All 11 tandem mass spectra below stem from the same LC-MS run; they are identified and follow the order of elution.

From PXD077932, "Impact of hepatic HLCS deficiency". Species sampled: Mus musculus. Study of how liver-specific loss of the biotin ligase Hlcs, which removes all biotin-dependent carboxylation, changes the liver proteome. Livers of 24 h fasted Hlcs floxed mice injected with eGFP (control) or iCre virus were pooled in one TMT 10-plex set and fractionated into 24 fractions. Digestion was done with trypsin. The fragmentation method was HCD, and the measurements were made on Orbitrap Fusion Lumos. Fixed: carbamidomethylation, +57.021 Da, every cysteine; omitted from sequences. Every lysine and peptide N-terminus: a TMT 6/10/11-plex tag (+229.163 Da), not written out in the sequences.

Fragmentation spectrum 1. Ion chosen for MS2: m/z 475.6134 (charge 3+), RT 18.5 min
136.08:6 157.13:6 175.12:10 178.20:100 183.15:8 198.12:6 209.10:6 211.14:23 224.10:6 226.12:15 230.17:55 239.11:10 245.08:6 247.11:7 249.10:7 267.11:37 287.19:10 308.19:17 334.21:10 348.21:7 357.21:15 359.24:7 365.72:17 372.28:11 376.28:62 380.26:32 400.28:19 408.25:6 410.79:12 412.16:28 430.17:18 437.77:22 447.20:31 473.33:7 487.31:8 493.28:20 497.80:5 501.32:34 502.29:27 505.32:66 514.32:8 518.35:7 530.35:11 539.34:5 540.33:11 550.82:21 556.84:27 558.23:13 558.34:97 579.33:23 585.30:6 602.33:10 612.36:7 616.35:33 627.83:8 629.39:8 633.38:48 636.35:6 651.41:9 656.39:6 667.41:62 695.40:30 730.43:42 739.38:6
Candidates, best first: {"GLTGHPQEK": "almost certain, 99%"}
Fragment matches:
198.12: internal-PQ-CO
226.12: internal-PQ
230.17: tag ion
287.19: b1
308.19: y3-H2O++
348.21: b5++
357.21: y4-NH3++
365.72: y4++
372.28: a2
376.28: y1
400.28: b2
473.33: a3
487.31: y2-H2O
501.32: b3
505.32: y2
530.35: a4
540.33: b4-H2O
558.34: b4
616.35: y3-NH3
633.38: y3
667.41: a5
695.40: b5
730.43: y4

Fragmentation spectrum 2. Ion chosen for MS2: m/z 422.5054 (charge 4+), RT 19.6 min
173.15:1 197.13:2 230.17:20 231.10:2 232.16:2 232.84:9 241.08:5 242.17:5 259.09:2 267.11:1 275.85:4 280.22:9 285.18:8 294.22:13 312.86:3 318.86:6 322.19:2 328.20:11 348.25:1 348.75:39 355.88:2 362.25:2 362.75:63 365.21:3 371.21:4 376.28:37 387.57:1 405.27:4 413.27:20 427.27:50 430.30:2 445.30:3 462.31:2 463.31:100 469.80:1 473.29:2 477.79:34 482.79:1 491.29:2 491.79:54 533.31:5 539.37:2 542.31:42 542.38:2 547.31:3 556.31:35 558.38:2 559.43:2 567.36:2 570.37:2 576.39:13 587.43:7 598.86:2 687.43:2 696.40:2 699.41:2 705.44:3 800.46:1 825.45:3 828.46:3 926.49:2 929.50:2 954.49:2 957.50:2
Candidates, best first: {"KHEEELSK": "almost certain, 99%"}
Fragment matches:
230.17: tag ion
231.10: internal-EE-CO
232.16: y2++
241.08: internal-EE-H2O
242.17: b2+++
259.09: internal-EE
267.11: internal-HE
285.18: b3+++
294.22: b1++
328.20: b4+++
362.75: b2++
371.21: b5+++
376.28: y1
427.27: b3++
445.30: y2-H2O
463.31: y2
482.79: b4-H2O++
491.79: b4++
547.31: b5-H2O++
556.31: b5++
558.38: y3-H2O
559.43: a1
576.39: y3
587.43: b1
687.43: y4-H2O
705.44: y4

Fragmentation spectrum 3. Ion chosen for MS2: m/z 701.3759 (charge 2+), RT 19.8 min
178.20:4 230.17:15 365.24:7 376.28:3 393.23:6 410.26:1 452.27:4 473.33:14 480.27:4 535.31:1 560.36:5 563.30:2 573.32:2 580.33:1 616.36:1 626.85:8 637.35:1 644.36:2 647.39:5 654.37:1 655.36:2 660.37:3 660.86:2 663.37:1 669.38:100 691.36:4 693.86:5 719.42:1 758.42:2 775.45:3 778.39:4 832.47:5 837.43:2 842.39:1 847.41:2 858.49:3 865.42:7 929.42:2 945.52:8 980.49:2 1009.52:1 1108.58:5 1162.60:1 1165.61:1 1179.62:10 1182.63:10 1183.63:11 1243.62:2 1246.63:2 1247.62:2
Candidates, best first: {"YSM(+15.99)QSSPK": "almost certain, 99%"}
Fragment matches:
230.17: tag ion
365.24: a1
376.28: y1
393.23: b1
452.27: a2
473.33: y2
480.27: b2
560.36: y3
563.30: b3-CH4SO
647.39: y4
669.38: prec-CH4SO++
691.36: b4-CH4SO
758.42: y5-NH3
775.45: y5
778.39: b5-CH4SO
842.39: b5
858.49: y6-CH4SO
865.42: b6-CH4SO
929.42: b6
945.52: y7-CH4SO
1009.52: y7

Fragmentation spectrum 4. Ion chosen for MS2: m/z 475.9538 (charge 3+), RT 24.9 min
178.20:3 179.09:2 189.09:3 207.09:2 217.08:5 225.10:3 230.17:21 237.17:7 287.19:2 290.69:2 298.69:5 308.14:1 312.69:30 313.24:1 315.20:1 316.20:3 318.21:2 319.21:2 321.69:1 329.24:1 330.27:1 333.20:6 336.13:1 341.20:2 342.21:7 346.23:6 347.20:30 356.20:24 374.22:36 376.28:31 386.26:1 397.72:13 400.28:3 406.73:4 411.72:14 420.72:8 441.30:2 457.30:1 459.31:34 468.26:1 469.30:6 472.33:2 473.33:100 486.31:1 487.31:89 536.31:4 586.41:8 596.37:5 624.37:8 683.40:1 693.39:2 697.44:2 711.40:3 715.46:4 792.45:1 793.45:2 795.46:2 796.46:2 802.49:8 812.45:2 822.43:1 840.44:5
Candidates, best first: {"GSIHSELPK": "almost certain, 99%"}
Fragment matches:
189.09: internal-SE-CO
207.09: internal-HS-H2O
217.08: internal-SE
225.10: internal-HS
230.17: tag ion
237.17: y2++
287.19: b1
312.69: b4++
346.23: a2
347.20: b5-H2O++
356.20: b5++
374.22: b2
376.28: y1
411.72: b6-H2O++
420.72: b6++
459.31: a3
468.26: b7-H2O++
469.30: b3-H2O
473.33: y2
487.31: b3
586.41: y3
596.37: a4
624.37: b4
683.40: a5
693.39: b5-H2O
697.44: y4-H2O
711.40: b5
715.46: y4
802.49: y5
812.45: a6
822.43: b6-H2O
840.44: b6

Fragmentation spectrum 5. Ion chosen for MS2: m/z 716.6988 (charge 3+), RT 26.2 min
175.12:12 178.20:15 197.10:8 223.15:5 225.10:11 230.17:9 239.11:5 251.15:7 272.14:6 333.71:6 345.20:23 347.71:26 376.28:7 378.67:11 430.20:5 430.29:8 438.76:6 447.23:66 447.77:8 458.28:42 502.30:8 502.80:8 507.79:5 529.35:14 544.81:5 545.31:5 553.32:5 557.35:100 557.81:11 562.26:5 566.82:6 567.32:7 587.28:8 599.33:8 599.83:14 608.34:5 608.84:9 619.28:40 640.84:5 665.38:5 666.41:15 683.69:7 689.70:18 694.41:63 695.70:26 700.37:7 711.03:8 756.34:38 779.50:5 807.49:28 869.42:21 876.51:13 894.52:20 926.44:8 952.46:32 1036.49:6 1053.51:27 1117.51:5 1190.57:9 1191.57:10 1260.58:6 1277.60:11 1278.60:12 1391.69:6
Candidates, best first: {"DLVHLSHTM(+15.99)LHGDGTNR": "almost certain, 99%"}
Fragment matches:
175.12: y1
197.10: internal-SH-CO
223.15: internal-HL-CO
225.10: internal-SH
230.17: tag ion
239.11: internal-HT
251.15: internal-HL
272.14: y2-NH3
345.20: b1
347.71: b4++
378.67: y7++
430.20: y4-NH3
430.29: a2
438.76: b6-H2O++
447.23: y4
447.77: b6++
458.28: b2
529.35: a3
557.35: b3
557.81: b8-H2O++
562.26: y5
566.82: b8++
567.32: b8++ isotope
619.28: y6
666.41: a4
694.41: b4
711.03: prec-NH3+++
756.34: y7
779.50: a5
807.49: b5
869.42: y8
876.51: b6-H2O
894.52: b6
952.46: y9-CH4SO
1053.51: y10-CH4SO
1117.51: y10
1190.57: y11-CH4SO
1191.57: y11-CH4SO isotope
1277.60: y12-CH4SO
1278.60: y12-CH4SO isotope

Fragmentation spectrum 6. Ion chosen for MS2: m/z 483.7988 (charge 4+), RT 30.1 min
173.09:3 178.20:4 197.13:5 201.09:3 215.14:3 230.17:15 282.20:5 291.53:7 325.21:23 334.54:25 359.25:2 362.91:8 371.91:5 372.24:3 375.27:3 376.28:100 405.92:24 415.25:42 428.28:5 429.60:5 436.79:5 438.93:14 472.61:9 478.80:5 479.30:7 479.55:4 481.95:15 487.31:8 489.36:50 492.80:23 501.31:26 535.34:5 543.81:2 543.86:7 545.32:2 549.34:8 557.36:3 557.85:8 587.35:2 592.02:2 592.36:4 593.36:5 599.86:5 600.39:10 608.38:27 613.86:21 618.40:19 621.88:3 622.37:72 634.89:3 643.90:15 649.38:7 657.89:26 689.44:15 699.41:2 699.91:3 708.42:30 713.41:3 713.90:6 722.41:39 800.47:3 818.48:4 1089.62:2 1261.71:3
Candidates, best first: {"RKEEIEAEIK": "almost certain, 99%"}
Fragment matches:
173.09: internal-EA-CO
201.09: internal-EA
230.17: tag ion
291.53: b3+++
334.54: b4+++
359.25: y1-NH3
372.24: b5+++
376.28: y1
415.25: b6+++
428.28: b3-NH3++
436.79: b3++
438.93: b7+++
479.30: prec-H2O++++
479.55: prec-NH3++++
481.95: b8+++
489.36: y2
492.80: b4-NH3++
501.31: b4++
549.34: b5-NH3++
557.85: b5++
600.39: y3-H2O
613.86: b6-NH3++
618.40: y3
622.37: b6++
649.38: b7-NH3++
657.89: b7++
689.44: y4
713.41: b8-H2O++
713.90: b8-NH3++
722.41: b8++
800.47: y5-H2O
818.48: y5

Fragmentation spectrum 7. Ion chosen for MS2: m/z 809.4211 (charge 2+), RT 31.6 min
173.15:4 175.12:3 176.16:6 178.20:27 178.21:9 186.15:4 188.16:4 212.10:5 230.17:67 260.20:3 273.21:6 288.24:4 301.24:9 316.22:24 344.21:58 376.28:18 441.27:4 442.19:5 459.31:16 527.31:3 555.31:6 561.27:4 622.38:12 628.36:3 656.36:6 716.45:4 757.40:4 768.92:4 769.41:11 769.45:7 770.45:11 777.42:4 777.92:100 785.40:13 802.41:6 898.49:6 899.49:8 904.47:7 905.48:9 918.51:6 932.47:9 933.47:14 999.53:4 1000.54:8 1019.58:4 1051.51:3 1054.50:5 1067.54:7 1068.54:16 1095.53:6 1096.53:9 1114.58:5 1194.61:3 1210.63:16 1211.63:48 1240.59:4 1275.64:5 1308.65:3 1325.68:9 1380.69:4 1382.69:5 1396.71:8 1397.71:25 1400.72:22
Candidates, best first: {"NPNTEFYM(+15.99)K": "almost certain, 99%"}
Fragment matches:
230.17: tag ion
316.22: a1
344.21: b1
376.28: y1
441.27: b2
459.31: y2-CH4SO
527.31: a3
555.31: b3
622.38: y3-CH4SO
628.36: a4
656.36: b4
757.40: a5
769.45: y4-CH4SO
777.42: prec-CH4SO++
785.40: b5
898.49: y5-CH4SO
904.47: a6
932.47: b6
999.53: y6-CH4SO
1067.54: a7
1095.53: b7
1210.63: y8-CH4SO

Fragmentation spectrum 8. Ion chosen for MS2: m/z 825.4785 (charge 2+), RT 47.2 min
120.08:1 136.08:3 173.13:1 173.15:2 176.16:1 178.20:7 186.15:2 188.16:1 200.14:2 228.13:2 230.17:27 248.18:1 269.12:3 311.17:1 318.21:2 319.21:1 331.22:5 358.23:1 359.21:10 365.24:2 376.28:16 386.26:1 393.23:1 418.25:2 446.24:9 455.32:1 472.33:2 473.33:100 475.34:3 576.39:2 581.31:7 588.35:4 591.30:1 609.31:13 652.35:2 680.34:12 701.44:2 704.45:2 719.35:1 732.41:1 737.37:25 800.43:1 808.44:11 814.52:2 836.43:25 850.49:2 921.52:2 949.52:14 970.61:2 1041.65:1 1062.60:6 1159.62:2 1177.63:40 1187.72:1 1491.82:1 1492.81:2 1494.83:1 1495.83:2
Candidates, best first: {"ESYAGVILDPK": "almost certain, 99%"}
Fragment matches:
136.08: Imm-Y
228.13: internal-AGV
230.17: tag ion
331.22: a1
359.21: b1
376.28: y1
418.25: a2
446.24: b2
455.32: y2-H2O
473.33: y2
581.31: a3
588.35: y3
591.30: b3-H2O
609.31: b3
652.35: a4
680.34: b4
701.44: y4
719.35: b5-H2O
737.37: b5
808.44: a6
814.52: y5
836.43: b6
921.52: a7
949.52: b7
970.61: y7
1041.65: y8
1062.60: b8
1159.62: b9-H2O
1177.63: b9

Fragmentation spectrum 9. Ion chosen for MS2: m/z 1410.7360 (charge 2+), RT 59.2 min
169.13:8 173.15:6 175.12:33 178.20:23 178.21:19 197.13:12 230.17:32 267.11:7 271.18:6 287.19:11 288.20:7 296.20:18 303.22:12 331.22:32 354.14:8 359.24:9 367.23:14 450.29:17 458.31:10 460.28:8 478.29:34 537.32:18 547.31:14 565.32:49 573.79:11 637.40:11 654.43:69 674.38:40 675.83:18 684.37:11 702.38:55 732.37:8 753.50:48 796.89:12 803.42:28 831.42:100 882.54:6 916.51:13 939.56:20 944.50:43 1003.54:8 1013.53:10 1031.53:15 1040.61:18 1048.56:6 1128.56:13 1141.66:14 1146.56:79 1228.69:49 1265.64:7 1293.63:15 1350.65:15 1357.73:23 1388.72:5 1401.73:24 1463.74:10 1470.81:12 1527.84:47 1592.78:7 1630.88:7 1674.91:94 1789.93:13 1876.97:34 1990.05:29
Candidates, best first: {"TFSHELSDFGLESTTGEVPVVAIR": "almost certain, 99%"}
Fragment matches:
169.13: internal-VP-CO
175.12: y1
197.13: internal-VP
230.17: tag ion
267.11: internal-HE
271.18: y2-NH3
288.20: y2
296.20: internal-VPV
303.22: a1
331.22: b1
354.14: internal-SHE
359.24: y3
367.23: internal-PVVA
450.29: a2
458.31: y4
460.28: b2-H2O
478.29: b2
537.32: a3
547.31: b3-H2O
565.32: b3
637.40: y6-NH3
654.43: y6
674.38: a4
684.37: b4-H2O
702.38: b4
753.50: y7
796.89: b12++
803.42: a5
831.42: b5
882.54: y8
916.51: a6
939.56: y9
944.50: b6
1003.54: a7
1013.53: b7-H2O
1031.53: b7
1040.61: y10
1128.56: b8-H2O
1141.66: y11
1146.56: b8
1228.69: y12
1265.64: a9
1293.63: b9
1350.65: b10
1357.73: y13
1401.73: prec-H2O++
1463.74: b11
1470.81: y14
1527.84: y15
1592.78: b12
1674.91: y16
1789.93: y17
1876.97: y18
1990.05: y19

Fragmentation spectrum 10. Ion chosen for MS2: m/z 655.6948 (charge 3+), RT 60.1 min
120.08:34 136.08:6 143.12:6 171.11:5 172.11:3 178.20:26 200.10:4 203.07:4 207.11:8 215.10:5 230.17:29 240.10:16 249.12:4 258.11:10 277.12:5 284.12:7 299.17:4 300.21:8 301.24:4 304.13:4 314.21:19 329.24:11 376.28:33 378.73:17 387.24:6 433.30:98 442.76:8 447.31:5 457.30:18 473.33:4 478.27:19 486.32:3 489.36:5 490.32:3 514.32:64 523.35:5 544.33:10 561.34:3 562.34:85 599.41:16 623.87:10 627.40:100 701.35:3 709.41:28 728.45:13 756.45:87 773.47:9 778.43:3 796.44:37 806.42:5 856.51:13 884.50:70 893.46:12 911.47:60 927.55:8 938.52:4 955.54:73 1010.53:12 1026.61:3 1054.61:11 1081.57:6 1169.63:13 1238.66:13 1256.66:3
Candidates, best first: {"VQGLEQAVDSFEGK": "almost certain, 99%"}
Fragment matches:
120.08: Imm-F
143.12: internal-GL-CO
171.11: internal-GL
172.11: internal-QA-CO
200.10: internal-QA
203.07: internal-DS
215.10: internal-VD
230.17: tag ion
240.10: internal-EQ-H2O
249.12: internal-FE-CO
258.11: internal-EQ
277.12: internal-FE
299.17: internal-QGL
301.24: a1
329.24: b1
376.28: y1
433.30: y2
457.30: b2
486.32: a3
514.32: b3
544.33: y3-H2O
562.34: y3
599.41: a4
627.40: b4
709.41: y4
728.45: a5
756.45: b5
778.43: y5-H2O
796.44: y5
856.51: a6
884.50: b6
893.46: y6-H2O
911.47: y6
927.55: a7
938.52: b7-NH3
955.54: b7
1010.53: y7
1026.61: a8
1054.61: b8
1081.57: y8
1169.63: b9
1238.66: b10-H2O
1256.66: b10

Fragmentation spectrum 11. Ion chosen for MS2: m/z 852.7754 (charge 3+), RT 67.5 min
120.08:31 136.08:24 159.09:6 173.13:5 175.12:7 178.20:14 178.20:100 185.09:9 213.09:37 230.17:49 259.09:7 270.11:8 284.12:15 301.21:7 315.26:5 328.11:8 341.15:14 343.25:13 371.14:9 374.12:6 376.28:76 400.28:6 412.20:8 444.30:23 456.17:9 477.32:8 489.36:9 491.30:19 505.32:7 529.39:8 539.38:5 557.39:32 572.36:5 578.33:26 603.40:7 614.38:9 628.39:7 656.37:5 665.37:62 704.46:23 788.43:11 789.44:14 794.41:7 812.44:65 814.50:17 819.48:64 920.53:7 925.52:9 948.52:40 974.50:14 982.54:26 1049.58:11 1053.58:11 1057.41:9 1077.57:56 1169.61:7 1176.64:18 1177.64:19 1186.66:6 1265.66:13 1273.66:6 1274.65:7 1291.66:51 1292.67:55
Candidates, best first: {"LTIFDEEVDPDAGLFSSDK": "almost certain, 99%"}
Fragment matches:
120.08: Imm-F
185.09: internal-DP-CO
213.09: internal-DP
230.17: tag ion
259.09: internal-EE
284.12: internal-PDA
315.26: a1
328.11: internal-DPD
341.15: internal-PDAG
343.25: b1
374.12: internal-DEE
376.28: y1
444.30: b2
491.30: y2
529.39: a3
539.38: b3-H2O
557.39: b3
578.33: y3
665.37: y4
704.46: b4
812.44: y5
819.48: b5
920.53: a6
925.52: y6
948.52: b6
982.54: y7
1049.58: a7
1053.58: y8
1077.57: b7
1176.64: b8
1177.64: b8 isotope
1265.66: y10
1273.66: b9-H2O
1274.65: b9-H2O isotope
1291.66: b9
1292.67: b9 isotope